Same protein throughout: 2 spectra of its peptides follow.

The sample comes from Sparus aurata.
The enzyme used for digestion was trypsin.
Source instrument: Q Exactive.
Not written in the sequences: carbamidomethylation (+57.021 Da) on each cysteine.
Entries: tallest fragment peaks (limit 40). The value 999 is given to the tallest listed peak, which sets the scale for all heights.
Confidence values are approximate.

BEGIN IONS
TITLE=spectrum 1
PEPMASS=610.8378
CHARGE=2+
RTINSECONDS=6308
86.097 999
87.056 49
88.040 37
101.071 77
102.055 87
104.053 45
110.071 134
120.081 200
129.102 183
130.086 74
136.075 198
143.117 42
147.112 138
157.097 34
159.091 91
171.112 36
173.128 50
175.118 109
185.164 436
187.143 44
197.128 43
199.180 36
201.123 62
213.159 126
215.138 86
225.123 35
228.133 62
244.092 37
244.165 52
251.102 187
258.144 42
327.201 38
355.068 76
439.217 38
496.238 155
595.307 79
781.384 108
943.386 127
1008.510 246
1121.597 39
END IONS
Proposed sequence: VLGGIWVGYEK (confidence 99%)
Peak labels:
86.10 imm. L/I
185.16 a2
1008.51 y9
136.08 imm. Y
129.10 y1-H2O
496.24 y4
147.11 y1
213.16 b2
781.38 y6
159.09 imm. W
102.06 imm. E
595.31 y5
130.09 y1-NH3
228.13 int(LGG)
258.14 y2-H2O
143.12 int(LG-CO)
1121.60 y10
327.20 b4
439.22 y3
171.11 int(LG)
157.10 int(VG)

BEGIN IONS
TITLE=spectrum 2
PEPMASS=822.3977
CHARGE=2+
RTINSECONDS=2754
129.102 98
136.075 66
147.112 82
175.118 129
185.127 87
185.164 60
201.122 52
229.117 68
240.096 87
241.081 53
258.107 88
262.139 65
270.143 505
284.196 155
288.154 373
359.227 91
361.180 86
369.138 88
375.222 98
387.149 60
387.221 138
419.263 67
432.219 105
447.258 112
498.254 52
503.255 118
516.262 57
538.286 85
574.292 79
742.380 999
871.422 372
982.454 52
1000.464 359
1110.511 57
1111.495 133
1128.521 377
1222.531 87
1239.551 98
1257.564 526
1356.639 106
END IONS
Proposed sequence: SSLVEQEEPAAAAGER (confidence 99%)
Peak labels:
742.38 y8
1257.56 y12
270.14 b3-H2O
1128.52 y11
288.15 b3
871.42 y9
1000.46 y10
387.22 b4
1111.50 y11-NH3
175.12 y1
503.26 y5
1356.64 y13
432.22 y4
1239.55 y12-H2O
359.23 a4
369.14 int(EQE-H2O)
258.11 int(EQ)
240.10 int(EQ-H2O)
361.18 y3
574.29 y6
229.12 int(VE)
387.15 int(EQE)
516.26 b5
1110.51 y11-H2O
498.25 b5-H2O
982.45 y10-H2O
201.12 int(SL)

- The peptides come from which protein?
  Uncharacterized LOC115578787 (LOC115578787, A0A671VS94).